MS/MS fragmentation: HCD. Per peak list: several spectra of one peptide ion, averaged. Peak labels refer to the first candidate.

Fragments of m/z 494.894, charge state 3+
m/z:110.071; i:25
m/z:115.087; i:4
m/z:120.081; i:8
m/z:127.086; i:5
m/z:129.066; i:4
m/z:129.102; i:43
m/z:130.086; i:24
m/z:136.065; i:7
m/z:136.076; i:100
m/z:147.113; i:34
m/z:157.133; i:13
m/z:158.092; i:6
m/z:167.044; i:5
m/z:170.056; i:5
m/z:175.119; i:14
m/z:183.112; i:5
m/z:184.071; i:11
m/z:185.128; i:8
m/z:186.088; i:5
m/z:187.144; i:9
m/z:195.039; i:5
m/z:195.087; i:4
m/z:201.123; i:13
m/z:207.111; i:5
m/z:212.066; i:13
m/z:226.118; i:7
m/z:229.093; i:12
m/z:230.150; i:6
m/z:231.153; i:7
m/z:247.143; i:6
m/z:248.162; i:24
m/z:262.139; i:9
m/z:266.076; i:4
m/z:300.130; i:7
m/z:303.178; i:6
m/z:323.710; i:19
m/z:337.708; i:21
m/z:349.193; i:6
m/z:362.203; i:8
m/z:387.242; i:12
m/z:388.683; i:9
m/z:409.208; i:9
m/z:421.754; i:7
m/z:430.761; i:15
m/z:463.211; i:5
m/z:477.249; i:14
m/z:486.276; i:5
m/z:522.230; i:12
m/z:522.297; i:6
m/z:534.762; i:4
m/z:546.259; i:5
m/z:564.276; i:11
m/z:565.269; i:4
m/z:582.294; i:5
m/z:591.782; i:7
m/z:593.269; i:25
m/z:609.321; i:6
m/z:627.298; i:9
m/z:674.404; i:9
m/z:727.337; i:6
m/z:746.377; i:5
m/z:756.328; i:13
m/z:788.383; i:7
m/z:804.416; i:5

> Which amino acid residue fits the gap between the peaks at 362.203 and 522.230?
The separation is 160.027, consistent with cysteine (C) with carbamidomethylation at residue mass 160.031.

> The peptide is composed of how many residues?
Residue count: 12.

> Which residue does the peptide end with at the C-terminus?
K, lysine.

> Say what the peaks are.
m/z 147.113: y1 +K
m/z 362.203: y3 +SQ
m/z 522.230: y4 +C[Carbamidomethyl]
m/z 593.269: y5 +A
m/z 756.328: y6 +Y
m/z 477.249: b4
m/z 564.276: b5 +S
m/z 727.337: b6 +Y
m/z 129.102: y1-H2O
m/z 130.086: y1-NH3
m/z 546.259: b5-H2O
m/z 136.076: Imm-Y

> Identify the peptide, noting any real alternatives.
1. KYGQSYYAC[Carbamidomethyl]SQK, probability 0.99

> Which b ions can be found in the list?
b4, b5 and b6.

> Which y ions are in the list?
y1, y3, y4, y5 and y6.

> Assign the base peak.
Ion: Imm-Y. m/z: 136.076. Corresponds to the immonium ion of tyrosine.